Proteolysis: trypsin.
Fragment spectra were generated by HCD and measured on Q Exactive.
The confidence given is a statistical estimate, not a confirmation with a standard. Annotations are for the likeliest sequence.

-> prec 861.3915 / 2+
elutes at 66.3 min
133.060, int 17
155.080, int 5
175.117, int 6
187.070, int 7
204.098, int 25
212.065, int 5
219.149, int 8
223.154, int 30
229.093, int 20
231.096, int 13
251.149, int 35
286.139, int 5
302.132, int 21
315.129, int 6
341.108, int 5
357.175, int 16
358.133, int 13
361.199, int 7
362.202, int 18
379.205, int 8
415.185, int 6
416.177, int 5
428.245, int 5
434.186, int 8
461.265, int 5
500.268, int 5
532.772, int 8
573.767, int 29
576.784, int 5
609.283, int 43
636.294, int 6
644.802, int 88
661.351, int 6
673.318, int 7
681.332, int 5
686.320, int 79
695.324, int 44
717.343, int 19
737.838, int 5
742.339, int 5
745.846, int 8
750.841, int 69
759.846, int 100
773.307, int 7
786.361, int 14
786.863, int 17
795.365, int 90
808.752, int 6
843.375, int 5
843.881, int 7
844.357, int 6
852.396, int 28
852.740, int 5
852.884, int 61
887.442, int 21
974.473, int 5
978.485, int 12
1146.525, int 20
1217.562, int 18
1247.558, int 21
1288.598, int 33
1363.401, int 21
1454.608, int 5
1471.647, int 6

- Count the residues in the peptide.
  17 residues in total.

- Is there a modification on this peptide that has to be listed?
  Modifications to report: none.

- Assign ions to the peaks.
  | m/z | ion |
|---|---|
| 133.060 | y1 |
| 204.098 | y2 |
| 434.186 | y4 |
| 1471.647 | y15 |
| 251.149 | b2 |
| 379.205 | b3 |
| 717.343 | b6 |
| 887.442 | b8 |
| 974.473 | b9 |
| 1146.525 | b11 |
| 573.767 | b11^2 |
| 1217.562 | b12 |
| 609.283 | b12^2 |
| 1288.598 | b13 |
| 644.802 | b13^2 |
| 695.324 | b14^2 |
| 759.846 | b15^2 |
| 795.365 | b16^2 |
| 187.070 | y2-NH3 |
| 315.129 | y3-H2O |
| 416.177 | y4-H2O |
| 1454.608 | y15-NH3 |
| 361.199 | b3-H2O |
| 636.294 | b13-NH3^2 |
| 686.320 | b14-H2O^2 |
| 750.841 | b15-H2O^2 |
| 786.361 | b16-H2O^2 |
| 223.154 | a2 |
| 852.396 | precursor-H2O^2 |
| 852.884 | precursor-NH3^2 |
| 231.096 | internal TE |
| 302.132 | internal ATE |
| 786.863 | b16-H2O^2 M+1 |

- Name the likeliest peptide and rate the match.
  HIQSNHGLSGDAATEAN, high